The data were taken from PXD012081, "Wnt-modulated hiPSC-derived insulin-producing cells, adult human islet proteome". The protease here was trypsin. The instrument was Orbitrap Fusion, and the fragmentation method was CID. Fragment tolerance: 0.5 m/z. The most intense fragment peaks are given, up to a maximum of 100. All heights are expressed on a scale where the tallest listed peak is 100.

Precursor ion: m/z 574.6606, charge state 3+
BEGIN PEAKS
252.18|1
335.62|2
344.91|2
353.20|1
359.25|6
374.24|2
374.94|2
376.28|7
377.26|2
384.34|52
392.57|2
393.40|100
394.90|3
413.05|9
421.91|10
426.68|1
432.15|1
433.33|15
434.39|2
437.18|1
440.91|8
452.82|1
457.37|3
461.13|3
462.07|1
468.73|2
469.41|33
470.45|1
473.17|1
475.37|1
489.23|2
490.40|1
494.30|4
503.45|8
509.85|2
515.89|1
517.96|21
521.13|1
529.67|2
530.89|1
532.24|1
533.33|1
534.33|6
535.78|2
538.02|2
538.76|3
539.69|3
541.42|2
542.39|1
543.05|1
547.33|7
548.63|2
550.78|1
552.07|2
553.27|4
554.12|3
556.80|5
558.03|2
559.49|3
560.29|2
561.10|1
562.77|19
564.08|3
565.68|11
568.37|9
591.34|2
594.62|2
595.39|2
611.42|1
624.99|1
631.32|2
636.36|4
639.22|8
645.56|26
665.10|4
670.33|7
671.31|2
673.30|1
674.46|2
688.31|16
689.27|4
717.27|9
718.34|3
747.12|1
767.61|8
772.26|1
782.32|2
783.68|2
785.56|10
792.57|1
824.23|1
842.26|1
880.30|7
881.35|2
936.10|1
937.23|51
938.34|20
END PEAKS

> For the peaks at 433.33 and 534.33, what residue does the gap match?
That is a gap of 101.00, so it matches threonine (T) (residue mass 101.05).

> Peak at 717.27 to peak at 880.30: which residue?
Delta = 163.03; match: tyrosine (Y) (residue mass 163.06).

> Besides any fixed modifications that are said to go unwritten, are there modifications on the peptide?
Reportable modification: yes; a TMT 6/10/11-plex tag on the N-terminus, oxidation on M4 and a TMT 6/10/11-plex tag on K12.

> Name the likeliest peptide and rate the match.
[TMT6plex]-NILM[Oxidation]YGPPGTGK[TMT6plex] (99%)

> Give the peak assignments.
y(1) = 376.28; y(2) = 433.33; y(3) = 534.33; y(4) = 591.34; y(5) = 688.31; y(6) = 785.56; y(6)++ = 393.40; y(7)++ = 421.91; y(8)++ = 503.45; b(2) = 457.37; b(4) = 717.27; b(5) = 880.30; b(6) = 937.23; b(6)++ = 469.41; b(7)++ = 517.96; b(10)++ = 645.56; y(5)-H2O = 670.33; y(6)-H2O++ = 384.34; b(3)-NH3 = 553.27; y(7)-H2O++ or y(7)-NH3++ = 413.05; y(1) iso1 = 377.26; y(2) iso1 = 434.39; y(5)-H2O iso1 = 671.31; y(5) iso1 = 689.27; b(4) iso1 = 718.34; b(5) iso1 = 881.35; b(6) iso1 = 938.34